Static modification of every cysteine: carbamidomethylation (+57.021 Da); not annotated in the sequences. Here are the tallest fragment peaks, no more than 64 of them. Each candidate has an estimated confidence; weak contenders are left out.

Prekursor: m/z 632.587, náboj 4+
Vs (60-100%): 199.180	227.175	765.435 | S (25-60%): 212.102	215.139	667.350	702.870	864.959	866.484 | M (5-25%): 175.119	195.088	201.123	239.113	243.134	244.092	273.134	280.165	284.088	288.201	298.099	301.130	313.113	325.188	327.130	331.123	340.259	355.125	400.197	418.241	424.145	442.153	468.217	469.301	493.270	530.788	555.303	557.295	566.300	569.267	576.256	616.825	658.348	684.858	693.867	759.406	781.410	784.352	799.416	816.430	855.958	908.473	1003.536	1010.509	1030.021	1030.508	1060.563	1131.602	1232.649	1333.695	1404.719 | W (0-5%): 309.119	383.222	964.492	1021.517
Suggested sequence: LLLEN(deam)GASPNLATTAGHTPLHTAAR - 95%
Modifications: deamidation on N5
Theoretical neutral mass: 2526.3190 Da
Cleavages seen: 18 of 24
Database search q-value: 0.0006
Observed mass: 2526.319 Da
Stretches of unproven order: N5-A7, P19-L20, T22-A24
Fragment annotation: y1 at 175.119, y4 at 418.241, y5 at 555.303, y7 at 765.435, y7 2+ at 383.222, y8 at 866.484, y9 at 1003.536, y10 at 1060.563, y10 2+ at 530.788, y11 at 1131.602, y11 2+ at 566.300, y12 at 1232.649, y12 2+ at 616.825, y13 at 1333.695, y13 2+ at 667.350, y14 at 1404.719, y14 2+ at 702.870, y15 2+ at 759.406, y16 2+ at 816.430, y17 2+ at 864.959, y18 2+ at 908.473, y21 2+ at 1030.021, b2 at 227.175, b3 at 340.259, b4 at 469.301, b8 at 799.416, b10 at 1010.509, y9-H2O 2+ at 493.270, y11-H2O 2+ at 557.295, y13-H2O 2+ at 658.348, y14-H2O 2+ at 693.867, y17-H2O 2+ at 855.958, y21-NH3 2+ at 1021.517, b8-H2O at 781.410, a2 at 199.180, internal-GH at 195.088, internal-PN at 212.102, internal-LE-CO at 215.139, internal-HT at 239.113, internal-LE at 243.134, internal-N(deam)GA at 244.092, internal-PNL at 325.188, internal-N(deam)GAS at 331.123

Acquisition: Digestion protease: trypsin. Mass spectrometer used: Q Exactive Plus.